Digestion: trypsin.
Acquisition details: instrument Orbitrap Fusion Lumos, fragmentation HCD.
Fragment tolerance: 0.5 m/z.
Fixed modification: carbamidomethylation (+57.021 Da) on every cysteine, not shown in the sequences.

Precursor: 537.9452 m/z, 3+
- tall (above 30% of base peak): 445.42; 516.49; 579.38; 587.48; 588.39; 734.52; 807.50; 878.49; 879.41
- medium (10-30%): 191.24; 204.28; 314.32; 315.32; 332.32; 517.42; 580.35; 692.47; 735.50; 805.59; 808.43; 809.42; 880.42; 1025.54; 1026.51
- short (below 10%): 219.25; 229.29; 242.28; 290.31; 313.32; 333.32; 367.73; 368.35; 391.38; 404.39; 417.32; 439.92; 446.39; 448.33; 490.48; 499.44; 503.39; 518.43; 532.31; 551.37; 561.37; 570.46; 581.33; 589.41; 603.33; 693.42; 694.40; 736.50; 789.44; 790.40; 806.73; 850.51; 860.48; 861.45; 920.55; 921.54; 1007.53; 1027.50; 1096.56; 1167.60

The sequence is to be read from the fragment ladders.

At charge 3+, a precursor m/z of 537.9452 gives a neutral mass of 1610.814 Da.

With water plus a proton (19.018) as the starting point, the y ladder from the C-terminus reads:
y2 204.28: +185.26 = a gap that fits A + N, or G + K/Q (order open)
y3 332.32: +128.04 = K/Q
y4 445.42: +113.10 = L/I
y5 516.49: +71.07 = A
y6 587.48: +70.99 = A
y7 734.52: +147.04 = F
y8 805.59: +71.07 = A
y9 920.55: +114.96 = D
Subtract the last y ion from the whole peptide (MH+): 691.27 = a stretch of undetermined residues

For the b series, read from the N-terminus and start from a proton (1.007):
b 391.38: +390.37 = a stretch of undetermined residues
b 448.33: +56.95 = G
b 579.38: +131.05 = M
b 692.47: +113.09 = L/I
b 807.50: +115.03 = D
b 878.49: +70.99 = A
b 1025.54: +147.05 = F
b 1096.56: +71.02 = A
b 1167.60: +71.04 = A

Reading, N- to C-terminus: (390.37 Da)GMLDAFAAL(K/Q)(185.26 Da) (unresolved stretches are given as masses). Any L could be I.

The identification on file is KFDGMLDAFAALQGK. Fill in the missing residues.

KFD accounts for the 390.37 gap (calc. 390.190).
GK accounts for the 185.26 gap (calc. 185.116).
The peptide's calculated mass is 1610.813 Da.

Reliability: confident
Identified fragments:
m/z 204.28: y2+
m/z 290.31: b5++
m/z 314.32: y3-H2O+
m/z 315.32: y3-NH3+
m/z 332.32: y3+
m/z 391.38: b3+
m/z 404.39: b7++
m/z 439.92: b8++
m/z 445.42: y4+
m/z 446.39: y4+ M+1
m/z 448.33: b4+
m/z 499.44: y5-NH3+
m/z 516.49: y5+
m/z 551.37: a5+
m/z 561.37: b5-H2O+
m/z 570.46: y6-NH3+
m/z 579.38: b5+
m/z 580.35: b5+ M+1
m/z 587.48: y6+
m/z 588.39: y6+ M+1
m/z 692.47: b6+
m/z 693.42: b6+ M+1
m/z 734.52: y7+
m/z 735.50: y7+ M+1
m/z 789.44: b7-H2O+
m/z 790.40: b7-H2O+ M+1
m/z 805.59: y8+
m/z 806.73: y8+ M+1
m/z 807.50: b7+
m/z 808.43: b7+ M+1
m/z 860.48: b8-H2O+
m/z 878.49: b8+
m/z 879.41: b8+ M+1
m/z 920.55: y9+
m/z 921.54: y9+ M+1
m/z 1025.54: b9+
m/z 1026.51: b9+ M+1
m/z 1096.56: b10+
m/z 1167.60: b11+